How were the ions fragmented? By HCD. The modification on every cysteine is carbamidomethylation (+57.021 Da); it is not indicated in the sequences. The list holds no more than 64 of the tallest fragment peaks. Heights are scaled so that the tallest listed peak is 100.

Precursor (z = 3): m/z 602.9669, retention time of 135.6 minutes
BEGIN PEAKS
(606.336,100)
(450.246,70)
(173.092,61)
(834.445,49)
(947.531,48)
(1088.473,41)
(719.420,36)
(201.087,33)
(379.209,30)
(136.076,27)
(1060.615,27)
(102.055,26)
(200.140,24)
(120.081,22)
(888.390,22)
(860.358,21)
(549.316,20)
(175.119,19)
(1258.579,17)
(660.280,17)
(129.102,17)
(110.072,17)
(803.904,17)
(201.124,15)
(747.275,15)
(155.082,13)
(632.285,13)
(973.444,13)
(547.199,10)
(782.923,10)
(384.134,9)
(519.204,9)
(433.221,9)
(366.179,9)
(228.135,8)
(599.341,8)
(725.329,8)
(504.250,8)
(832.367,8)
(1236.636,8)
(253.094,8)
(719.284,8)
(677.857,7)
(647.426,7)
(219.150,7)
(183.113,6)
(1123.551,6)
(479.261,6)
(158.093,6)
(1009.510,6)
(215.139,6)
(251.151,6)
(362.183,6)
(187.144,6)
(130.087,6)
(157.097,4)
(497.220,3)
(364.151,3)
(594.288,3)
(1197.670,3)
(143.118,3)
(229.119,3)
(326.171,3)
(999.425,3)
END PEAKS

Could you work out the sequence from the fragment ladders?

A precursor at m/z 602.9669 with charge 3+ means a neutral mass of 1805.879 Da.

The y ions, taken from the C-terminus, build up from water plus a proton (19.018):
y1 175.119: +156.101 = R
y3 379.209: +204.090 = a gap that fits F + G (order open)
y4 450.246: +71.037 = A
y5 549.316: +99.070 = V
y6 606.336: +57.020 = G
y7 719.420: +113.084 = L/I
y8 834.445: +115.025 = D
y9 947.531: +113.086 = L/I
y10 1060.615: +113.084 = L/I
y11 1197.670: +137.055 = H
Delta (MH+ - last y): 609.22 = a gap that this step does not resolve

b ions read from the N-terminal end; the starting point is a proton (1.007):
b2 201.087: +200.080 = a gap that fits A + E (order open)
b3 364.151: +163.064 = Y
b 747.275: +383.124 = a gap that this step does not resolve
b 860.358: +113.083 = L/I
b 973.444: +113.086 = L/I
b 1088.473: +115.029 = D
b 1258.579: +170.106 = a gap that fits A + V, or G + L/I (order open)

From b 364.151, y 1197.670 and the neutral mass: 246.07 = a gap that fits D + M (order open)

So far the sequence reads {200.080}Y{246.07}HLLDLGVA{204.090}R, with masses in place of the unread parts. Each L may be isoleucine.

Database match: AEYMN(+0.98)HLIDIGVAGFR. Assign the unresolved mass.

- AE: calculated 200.080, observed 200.080
- MN(+0.98): calculated 246.067, observed 246.07
- GF: calculated 204.090, observed 204.090
Its calculated mass is 1805.877 Da, and the precursor gives 1805.879.

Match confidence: confident
Fragment ions: 102.055 = immonium E, 110.072 = immonium H, 120.081 = immonium F, 129.102 = GV-CO internal, 136.076 = immonium Y, 157.097 = GV internal, 158.093 = y1-NH3, 173.092 = a2, 175.119 = y1, 201.087 = b2, 201.124 = ID-CO internal, 228.135 = GVA internal, 229.119 = ID internal, 251.151 = HL internal, 253.094 = N(+0.98)H internal, 362.183 = y3-NH3, 364.151 = b3, 366.179 = N(+0.98)HL internal, 379.209 = y3, 384.134 = MN(+0.98)H internal, 433.221 = y4-NH3, 450.246 = y4, 479.261 = N(+0.98)HLI internal, 497.220 = MN(+0.98)HL internal, 547.199 = YMN(+0.98)H internal, 549.316 = y5, 599.341 = y11++, 606.336 = y6, 719.284 = a6, 719.420 = y7, 747.275 = b6, 803.904 = y14++, 832.367 = a7, 834.445 = y8, 860.358 = b7, 947.531 = y9, 973.444 = b8, 1060.615 = y10, 1088.473 = b9, 1197.670 = y11, 1258.579 = b11